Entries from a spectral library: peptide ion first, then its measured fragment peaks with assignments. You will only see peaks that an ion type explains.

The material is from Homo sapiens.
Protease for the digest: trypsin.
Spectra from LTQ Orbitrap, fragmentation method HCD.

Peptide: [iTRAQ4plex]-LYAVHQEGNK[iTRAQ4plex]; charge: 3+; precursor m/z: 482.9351
110.071	76	imm(H)
136.076	21	imm(Y)
145.108	30	intact tag
258.195	12	b1
266.124	6	internal-HQ
291.215	77	y1
351.189	16	y5-H2O²⁺
388.232	13	y2-NH3
405.259	14	y2
421.257	29	b2
428.720	7	y6²⁺
428.744	11	b6²⁺
444.269	6	y3-H2O
445.252	10	y3-NH3
462.280	92	y3
464.298	10	a3
477.261	31	precursor-NH3³⁺
492.295	100	b3
563.368	15	a4
573.311	26	y4-H2O
591.322	34	y4
591.365	37	b4
702.354	34	y5-NH3
719.380	13	y5
728.421	10	b5
How sure: 99%

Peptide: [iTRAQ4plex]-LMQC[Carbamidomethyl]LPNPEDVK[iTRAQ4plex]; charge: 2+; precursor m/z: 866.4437
145.109	30	intact tag
199.107	4	internal-PE-CO
212.102	4	internal-PN
227.102	5	internal-PE
230.198	4	a1
258.193	10	b1
291.214	65	y1
342.129	10	internal-PED
389.234	6	b2
390.283	100	y2
489.297	8	a3
505.310	10	y3
517.290	22	b3
649.327	7	a4
677.321	14	b4
731.406	29	y5
790.406	8	b5
942.499	5	y7
943.503	5	y7 13C
How sure: 90%

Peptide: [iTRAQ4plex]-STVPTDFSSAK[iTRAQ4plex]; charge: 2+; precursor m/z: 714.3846
120.081	34	imm(F)
145.108	36	intact tag
204.146	13	a1
232.141	45	b1
291.215	89	y1
296.124	7	internal-PTD-H2O
305.195	9	a2
314.134	9	internal-PTD
315.179	55	b2-H2O
333.189	37	b2
362.253	57	y2
404.263	100	a3
414.247	43	b3-H2O
432.258	36	b3
449.284	67	y3
536.316	50	y4
665.374	7	y5-H2O
683.385	73	y5
705.379	10	precursor-H2O²⁺
745.386	13	b6
798.411	14	y6
996.513	42	y8
How sure: 99%

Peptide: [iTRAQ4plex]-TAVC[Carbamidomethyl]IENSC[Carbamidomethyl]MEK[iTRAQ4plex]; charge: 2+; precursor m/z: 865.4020
133.043	5	imm(C(cam))
145.109	43	intact tag
218.162	56	a1
246.157	37	b1
289.199	8	a2
291.214	100	y1
317.193	56	b2
388.267	95	a3
402.246	42	y2-H2O
416.262	86	b3
420.257	41	y2
444.230	7	internal-AVC[Carbamidomethyl]I
548.297	15	a4
551.297	34	y3
576.293	33	b4
689.378	12	b5
711.326	23	y4
798.358	23	y5
818.418	12	b6
856.901	5	precursor-NH3²⁺
912.400	4	y6
How sure: 90%